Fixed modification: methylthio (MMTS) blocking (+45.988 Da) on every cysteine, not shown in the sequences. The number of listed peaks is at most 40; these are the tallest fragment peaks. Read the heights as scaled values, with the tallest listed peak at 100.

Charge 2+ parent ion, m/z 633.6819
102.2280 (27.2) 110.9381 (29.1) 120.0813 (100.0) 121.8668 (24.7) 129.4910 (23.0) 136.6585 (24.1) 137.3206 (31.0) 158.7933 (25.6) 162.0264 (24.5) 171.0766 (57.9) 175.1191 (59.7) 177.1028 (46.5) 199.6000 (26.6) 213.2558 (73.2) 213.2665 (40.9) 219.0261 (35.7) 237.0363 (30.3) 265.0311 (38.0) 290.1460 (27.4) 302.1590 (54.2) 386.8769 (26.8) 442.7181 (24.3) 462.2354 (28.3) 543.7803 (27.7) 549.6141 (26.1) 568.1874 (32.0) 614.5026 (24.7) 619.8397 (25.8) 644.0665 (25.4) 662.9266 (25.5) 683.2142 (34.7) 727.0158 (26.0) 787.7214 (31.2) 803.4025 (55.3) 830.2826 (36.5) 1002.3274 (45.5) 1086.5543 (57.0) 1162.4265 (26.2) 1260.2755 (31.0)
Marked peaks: 175.1191 y1; 290.1460 y2; 568.1874 y4; 683.2142 y5; 830.2826 y6; 1002.3274 y8; 265.0311 b2; 237.0363 a2; 120.0813 imm. F
Leading candidate: CDGDFDCEDR
Posterior probability: 99%
PTMs: only the fixed ones
Formula: C46H67N13O21S4
Monoisotopic mass: 1265.3457 Da
Precursor mass error: +2.8 ppm
Matched intensity: 29%
Bond coverage: 6 of 9
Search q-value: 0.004
Source protein: Basement membrane-specific heparan sulfate proteoglycan core protein (Hspg2, Q05793)
Protein positions: 344-353
Organism: Mus musculus
Neutral mass: 1265.349 Da

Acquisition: Sample organism: Mus musculus. Sample conditions: strain: C57BL/6; material: pancreas; health: normal; extract: extracellular matrix proteins. The protease here was trypsin. Note that the instrument was Q Exactive HF-X.